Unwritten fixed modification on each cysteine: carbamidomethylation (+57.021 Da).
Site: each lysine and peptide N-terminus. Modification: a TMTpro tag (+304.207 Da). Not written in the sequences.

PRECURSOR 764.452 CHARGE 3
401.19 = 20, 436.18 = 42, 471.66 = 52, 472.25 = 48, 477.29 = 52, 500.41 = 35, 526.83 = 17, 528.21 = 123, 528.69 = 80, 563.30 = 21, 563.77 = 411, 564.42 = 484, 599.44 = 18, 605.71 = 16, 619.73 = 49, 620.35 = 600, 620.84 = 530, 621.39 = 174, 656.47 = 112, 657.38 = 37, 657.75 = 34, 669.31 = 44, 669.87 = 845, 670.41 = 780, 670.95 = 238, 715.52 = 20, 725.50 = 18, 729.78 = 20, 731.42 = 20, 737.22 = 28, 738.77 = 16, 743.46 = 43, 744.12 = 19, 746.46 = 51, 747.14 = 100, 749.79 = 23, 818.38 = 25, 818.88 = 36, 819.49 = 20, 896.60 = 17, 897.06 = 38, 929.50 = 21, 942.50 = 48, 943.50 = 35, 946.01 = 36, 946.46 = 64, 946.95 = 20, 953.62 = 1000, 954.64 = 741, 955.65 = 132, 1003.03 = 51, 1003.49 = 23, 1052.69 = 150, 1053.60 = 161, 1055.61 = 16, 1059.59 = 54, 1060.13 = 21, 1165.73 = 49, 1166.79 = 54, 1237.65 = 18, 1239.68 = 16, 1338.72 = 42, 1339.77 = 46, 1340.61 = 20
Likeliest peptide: NTM[+15.9949]FGALALVPLSGVVLLR (prob. 99%)
Chemical formula: C99[13C]7H180N24[15N]2O27S | Calculated mass: 2290.3408 Da | Backbone bonds with an ion: 10 of 18 | Source protein: Cytochrome bc1 complex Rieske iron-sulfur subunit (KY5_2134c, A0A291Q6B9) | Observed mass: 2290.334 Da | Order taken from the database: N1-A6, P11-L12, L17-R19
Explained peaks:
m/z 401.19: y3
m/z 477.29: y9(2+)
m/z 500.41: y4
m/z 528.21: b7(2+)
m/z 563.77: b8(2+)
m/z 599.44: y5
m/z 620.35: b9(2+)
m/z 656.47: y6
m/z 657.38: y6 iso1
m/z 669.87: b10(2+)
m/z 743.46: y7
m/z 942.50: b6
m/z 943.50: b6 iso1
m/z 946.01: b16(2+)
m/z 953.62: y9
m/z 954.64: y9 iso1
m/z 1052.69: y10
m/z 1055.61: b7
m/z 1165.73: y11
m/z 1239.68: b9
m/z 1338.72: b10

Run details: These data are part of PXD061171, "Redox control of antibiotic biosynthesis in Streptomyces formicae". The sample material stems from Streptomyces formicae. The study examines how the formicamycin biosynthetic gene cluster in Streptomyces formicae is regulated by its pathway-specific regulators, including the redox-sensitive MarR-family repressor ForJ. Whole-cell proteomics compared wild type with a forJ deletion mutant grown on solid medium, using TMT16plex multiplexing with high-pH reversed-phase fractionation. Conditions of this sample: material: whole-cell biomass; medium: SFM agar; time: 5 days growth. Proteolytic enzyme: trypsin. Instrument = Orbitrap Eclipse; fragmentation = CID. Low-resolution MS/MS; allow 0.5 m/z on fragment masses.